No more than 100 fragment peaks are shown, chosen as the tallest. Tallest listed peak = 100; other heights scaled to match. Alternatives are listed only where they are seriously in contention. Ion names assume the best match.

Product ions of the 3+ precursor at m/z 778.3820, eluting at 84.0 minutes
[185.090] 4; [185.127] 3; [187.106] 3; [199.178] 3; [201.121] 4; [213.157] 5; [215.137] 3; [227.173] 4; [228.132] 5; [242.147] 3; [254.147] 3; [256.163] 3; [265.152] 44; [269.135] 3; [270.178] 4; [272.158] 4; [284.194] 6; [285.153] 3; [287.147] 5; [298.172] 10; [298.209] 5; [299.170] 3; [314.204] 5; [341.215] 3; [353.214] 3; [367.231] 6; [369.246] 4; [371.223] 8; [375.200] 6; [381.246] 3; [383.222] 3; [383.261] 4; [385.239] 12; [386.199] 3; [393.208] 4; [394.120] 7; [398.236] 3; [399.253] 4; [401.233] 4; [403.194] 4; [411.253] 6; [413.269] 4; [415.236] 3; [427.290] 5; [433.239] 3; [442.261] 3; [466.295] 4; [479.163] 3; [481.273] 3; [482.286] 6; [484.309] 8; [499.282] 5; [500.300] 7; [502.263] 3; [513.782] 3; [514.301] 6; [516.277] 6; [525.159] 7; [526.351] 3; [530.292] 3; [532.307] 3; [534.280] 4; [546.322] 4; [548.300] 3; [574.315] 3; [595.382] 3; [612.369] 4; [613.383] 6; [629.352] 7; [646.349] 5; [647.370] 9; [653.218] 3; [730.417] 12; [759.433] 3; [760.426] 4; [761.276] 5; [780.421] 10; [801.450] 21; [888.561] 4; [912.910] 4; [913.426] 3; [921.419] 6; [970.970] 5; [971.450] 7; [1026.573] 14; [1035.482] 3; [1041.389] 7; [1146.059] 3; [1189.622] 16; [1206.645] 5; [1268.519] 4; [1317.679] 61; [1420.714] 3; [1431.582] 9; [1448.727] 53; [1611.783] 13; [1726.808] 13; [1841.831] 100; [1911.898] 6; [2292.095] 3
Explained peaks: 265.152: y2+ +FV | 393.208: y3+ +Q | 185.090: b2+ +SP | 298.172: b3+ +L | 411.253: b4+ +L | 574.315: b5+ +Y | 730.417: b6+ +R | 801.450: b7+ +A | 401.233: b7++ | 513.782: b9++ +PQ | 1189.622: b10+ +Y | 1317.679: b11+ +Q | 1448.727: b12+ +M | 1611.783: b13+ +Y | 1726.808: b14+ +D | 1841.831: b15+ +D | 921.419: b15++ | 375.200: y3-H2O+ | 912.910: b15-NH3++ | 270.178: a3+ | 383.261: a4+ | 546.322: a5+ | 1420.714: a12+ | 199.178: int LL-CO | 227.173: int LL | 228.132: int VQ | 394.120: int YDD | 525.159: int MYDD
Top candidate: SPLLYRAPQYQMYDDVQFV (0.99)
Calculated mass: 2332.1198 Da | Error: +1.9 ppm | Intensity explained: 56% | Bond coverage: 15 of 18 | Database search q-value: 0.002 | Protein's organism: Caenorhabditis elegans | Order taken from the database: S1-P2, P8-Q9, F18-V19

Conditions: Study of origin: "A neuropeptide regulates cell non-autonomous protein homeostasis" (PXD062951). In terms of species, the sample is from Caenorhabditis elegans. Conditions of this sample: material: whole worms (adult hermaphrodites); time: day 2 of adulthood; medium: liquid culture with E. coli OP50; extract: methanol/water/acetic acid peptide extract, delipidated, size-excluded, C18 desalted. The workflow contained no protease digestion step. Acquisition was done on Q Exactive.